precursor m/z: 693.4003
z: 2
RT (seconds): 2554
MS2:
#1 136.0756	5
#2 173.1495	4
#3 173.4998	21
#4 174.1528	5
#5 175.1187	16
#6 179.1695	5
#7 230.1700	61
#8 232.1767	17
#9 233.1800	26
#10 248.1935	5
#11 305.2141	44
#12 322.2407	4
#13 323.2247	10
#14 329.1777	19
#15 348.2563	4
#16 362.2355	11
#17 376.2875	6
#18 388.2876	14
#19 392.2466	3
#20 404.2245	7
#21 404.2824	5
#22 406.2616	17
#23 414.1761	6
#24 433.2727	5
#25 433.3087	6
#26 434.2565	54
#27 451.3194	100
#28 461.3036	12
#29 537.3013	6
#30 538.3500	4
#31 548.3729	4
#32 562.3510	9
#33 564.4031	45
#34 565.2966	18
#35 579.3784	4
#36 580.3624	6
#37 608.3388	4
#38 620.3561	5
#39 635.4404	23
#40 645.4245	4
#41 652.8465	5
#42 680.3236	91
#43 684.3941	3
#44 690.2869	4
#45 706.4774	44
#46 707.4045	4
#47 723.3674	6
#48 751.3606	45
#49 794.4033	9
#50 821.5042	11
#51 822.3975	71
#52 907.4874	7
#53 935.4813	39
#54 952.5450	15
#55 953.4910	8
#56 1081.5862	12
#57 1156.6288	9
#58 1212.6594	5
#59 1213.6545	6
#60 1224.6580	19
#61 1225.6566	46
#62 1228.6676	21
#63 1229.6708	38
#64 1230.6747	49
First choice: [+304.2071]-EMDAALK[+304.2071] - firm
Modified residues: a TMTpro tag on the N-terminus and a TMTpro tag on K7; Calculated mass: 1384.7881 Da; Intensity explained: 55%; Backbone bonds with an ion: 6 of 6; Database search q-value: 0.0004; Species: Rattus norvegicus; Measured neutral mass: 1384.786 Da; Residues whose order the peaks leave open: none
Matched peaks: 451.3194 = y1; 564.4031 = y2; 635.4404 = y3; 706.4774 = y4; 821.5042 = y5; 952.5450 = y6; 434.2565 = b1; 565.2966 = b2; 680.3236 = b3; 751.3606 = b4; 822.3975 = b5; 935.4813 = b6; 433.3087 = y1-H2O; 406.2616 = a1; 537.3013 = a2; 723.3674 = a4; 794.4033 = a5; 907.4874 = a6; 684.3941 = precursor-H2O^2; 305.2141 = whole tag

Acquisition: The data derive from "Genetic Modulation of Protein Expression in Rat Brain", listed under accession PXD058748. The biological material was derived from Rattus norvegicus. Sample details: material: whole brain. enzyme=trypsin. Fragmentation: HCD; instrument: Orbitrap Fusion.